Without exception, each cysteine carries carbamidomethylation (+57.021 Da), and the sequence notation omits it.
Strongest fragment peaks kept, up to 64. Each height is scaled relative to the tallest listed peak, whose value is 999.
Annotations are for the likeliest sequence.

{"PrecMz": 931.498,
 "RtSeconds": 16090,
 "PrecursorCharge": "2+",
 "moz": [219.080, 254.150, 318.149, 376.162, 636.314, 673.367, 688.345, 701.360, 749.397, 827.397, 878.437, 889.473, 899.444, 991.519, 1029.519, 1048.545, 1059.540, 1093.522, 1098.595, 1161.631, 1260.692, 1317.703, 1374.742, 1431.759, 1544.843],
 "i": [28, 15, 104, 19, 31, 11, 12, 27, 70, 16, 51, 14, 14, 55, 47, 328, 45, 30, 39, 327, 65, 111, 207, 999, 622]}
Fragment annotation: 636.314 (y5) | 749.397 (y6 +L) | 878.437 (y7 +E) | 991.519 (y8 +L) | 1048.545 (y9 +G) | 1161.631 (y10 +I) | 1260.692 (y11 +V) | 1317.703 (y12 +G) | 1374.742 (y13 +G) | 1431.759 (y14 +G) | 1544.843 (y15 +I) | 219.080 (b2 +M(ox)A) | 318.149 (b3 +V) | 701.360 (b8) | 376.162 (y2-NH3) | 254.150 (b3-CH4SO) | 673.367 (a8)
Peptide: M(ox)AVIGGGVIGLELGSVW(diox)R
Estimated confidence: probable, 85%
Modified residues: oxidation on M1 and dioxidation on W17; Elemental formula: C82H136N22O25S; Theoretical neutral mass: 1860.9768 Da; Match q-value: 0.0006; Precursor neutral mass: 1860.981 Da; Order not shown by the fragments: M1-A2, G14-R18

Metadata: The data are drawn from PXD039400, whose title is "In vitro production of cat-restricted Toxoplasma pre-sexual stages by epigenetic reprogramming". The study covers Homo sapiens and Toxoplasma gondii RH. Experimental condition: strain: RH AP2XII-1 mAID / AP2XI-2 mAID; material: infected human foreskin fibroblast cells; genotype: AP2XII-1 and AP2XI-2 conditional double knockdown (auxin-inducible degron); treatment: indole-3-acetic acid (AP2 depletion); time: 48 h; medium: DMEM with 10% fetal bovine serum. The protease here was trypsin. Instrument of acquisition: Q Exactive HF.